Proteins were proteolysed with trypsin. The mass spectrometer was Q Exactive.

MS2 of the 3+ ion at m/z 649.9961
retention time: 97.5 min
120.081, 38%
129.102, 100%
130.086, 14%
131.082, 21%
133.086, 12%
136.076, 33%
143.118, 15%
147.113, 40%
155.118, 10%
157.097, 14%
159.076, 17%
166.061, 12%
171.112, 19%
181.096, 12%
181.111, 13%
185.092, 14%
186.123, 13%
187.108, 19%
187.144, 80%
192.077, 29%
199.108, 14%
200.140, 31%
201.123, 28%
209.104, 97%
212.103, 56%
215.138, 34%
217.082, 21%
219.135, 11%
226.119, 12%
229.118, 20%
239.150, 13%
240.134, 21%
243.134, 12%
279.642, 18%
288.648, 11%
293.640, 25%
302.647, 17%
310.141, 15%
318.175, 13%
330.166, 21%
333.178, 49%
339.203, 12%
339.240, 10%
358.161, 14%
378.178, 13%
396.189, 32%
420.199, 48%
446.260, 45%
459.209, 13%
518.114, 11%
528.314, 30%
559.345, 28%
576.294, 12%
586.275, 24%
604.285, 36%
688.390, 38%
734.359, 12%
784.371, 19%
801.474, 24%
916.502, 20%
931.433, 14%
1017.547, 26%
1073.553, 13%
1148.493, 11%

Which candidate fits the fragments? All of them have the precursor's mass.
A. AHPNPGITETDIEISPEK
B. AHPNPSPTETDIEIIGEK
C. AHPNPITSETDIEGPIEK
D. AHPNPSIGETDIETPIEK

Answer: B
Count of matched b and y ions: 4 for A, 13 for B, 3 for C and 5 for D.

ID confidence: high
Ions assigned: {"y1": 147.113, "y3": 333.178, "y4": 446.260, "y5": 559.345, "y6": 688.390, "y7": 801.474, "y8": 916.502, "y9": 1017.547, "b2": 209.104, "b4": 420.199, "b6": 604.285, "b6++": 302.647, "b9": 931.433, "y1-H2O": 129.102, "y1-NH3": 130.086, "b6-H2O": 586.275, "b6-H2O++": 293.640, "b8-H2O": 784.371, "a2": 181.111, "a6": 576.294, "int TDI": 330.166, "int DIE": 358.161, "int PNPS": 396.189, "int ETDI": 459.209}